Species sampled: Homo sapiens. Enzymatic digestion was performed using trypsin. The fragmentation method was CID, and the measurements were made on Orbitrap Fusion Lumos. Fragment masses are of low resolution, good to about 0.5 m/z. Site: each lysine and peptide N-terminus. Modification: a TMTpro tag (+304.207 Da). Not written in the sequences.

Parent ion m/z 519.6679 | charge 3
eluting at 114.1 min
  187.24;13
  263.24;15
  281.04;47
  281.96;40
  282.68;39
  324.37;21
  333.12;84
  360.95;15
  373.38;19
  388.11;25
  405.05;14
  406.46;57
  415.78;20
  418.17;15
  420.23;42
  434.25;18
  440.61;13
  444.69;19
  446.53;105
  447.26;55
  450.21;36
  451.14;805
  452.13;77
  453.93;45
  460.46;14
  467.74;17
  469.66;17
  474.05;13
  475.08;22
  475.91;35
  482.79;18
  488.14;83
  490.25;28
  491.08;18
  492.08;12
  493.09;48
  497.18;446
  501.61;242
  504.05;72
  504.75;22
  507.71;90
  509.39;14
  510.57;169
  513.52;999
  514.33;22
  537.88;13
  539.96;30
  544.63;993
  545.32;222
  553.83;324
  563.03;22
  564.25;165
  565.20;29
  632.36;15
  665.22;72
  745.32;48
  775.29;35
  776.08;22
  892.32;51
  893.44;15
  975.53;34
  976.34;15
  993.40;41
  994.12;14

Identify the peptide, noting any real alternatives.
1) VIDLFTIK (prob. 98%)

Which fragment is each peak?
282.68 -> y2²⁺ | 333.12 -> y3²⁺ | 446.53 -> b5²⁺ | 451.14 -> y1 | 452.13 -> y1 13C | 488.14 -> b6-H2O²⁺ | 497.18 -> b6²⁺ | 513.52 -> precursor-H2O³⁺ | 544.63 -> b7-H2O²⁺ | 553.83 -> b7²⁺ | 564.25 -> y2 | 565.20 -> y2 13C | 665.22 -> y3 | 745.32 -> b4 | 892.32 -> b5 | 893.44 -> b5 13C | 993.40 -> b6

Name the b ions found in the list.
b4, b5, b6 and b7.